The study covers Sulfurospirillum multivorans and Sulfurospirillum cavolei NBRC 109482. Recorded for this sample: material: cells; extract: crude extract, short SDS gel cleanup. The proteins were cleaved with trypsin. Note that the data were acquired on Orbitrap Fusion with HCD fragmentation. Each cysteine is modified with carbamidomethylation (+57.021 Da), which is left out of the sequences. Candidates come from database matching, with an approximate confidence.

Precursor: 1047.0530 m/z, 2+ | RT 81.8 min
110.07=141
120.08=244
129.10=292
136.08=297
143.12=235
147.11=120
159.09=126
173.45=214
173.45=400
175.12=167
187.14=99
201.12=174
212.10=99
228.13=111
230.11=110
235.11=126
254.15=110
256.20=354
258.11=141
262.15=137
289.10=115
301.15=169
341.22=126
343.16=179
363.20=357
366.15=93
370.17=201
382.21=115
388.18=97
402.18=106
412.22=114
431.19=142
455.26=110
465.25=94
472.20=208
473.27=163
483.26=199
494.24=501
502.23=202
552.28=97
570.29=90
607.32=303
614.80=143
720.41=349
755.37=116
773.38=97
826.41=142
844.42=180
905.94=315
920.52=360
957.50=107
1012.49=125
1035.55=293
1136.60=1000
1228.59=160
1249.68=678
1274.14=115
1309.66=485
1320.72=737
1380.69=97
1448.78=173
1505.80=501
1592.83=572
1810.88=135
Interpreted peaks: 175.12 = y1, 262.15 = y2, 363.20 = y3, 494.24 = y4, 607.32 = y5, 720.41 = y6, 920.52 = y8, 1035.55 = y9, 1136.60 = y10, 1249.68 = y11, 1320.72 = y12, 1448.78 = y13, 1505.80 = y14, 1592.83 = y15, 301.15 = b4, 388.18 = b5, 773.38 = b9, 844.42 = b10, 957.50 = b11, 370.17 = b5-H2O, 483.26 = b6-H2O, 570.29 = b7-H2O, 755.37 = b9-H2O, 826.41 = b10-H2O, 201.12 = int. SL, 212.10 = int. AGT-H2O, 230.11 = int. AGT
Sequences that fit: {"AAGTSLSGQAITDSILLMTSR": "very high"}
Mods: none
Monoisotopic mass: 2092.0834 Da
Precursor mass error: +3.8 ppm
Explained intensity: 55%
Bonds covered: 16 of 20
Protein match: D-lactate dehydrogenase (cytochrome) (SMUL_0787, A0AA86DYV9)
Position in protein: 74-94
Protein's organism: Sulfurospirillum multivorans
Precursor neutral mass: 2092.091 Da
Order taken from the database: A1-T4, S14-I15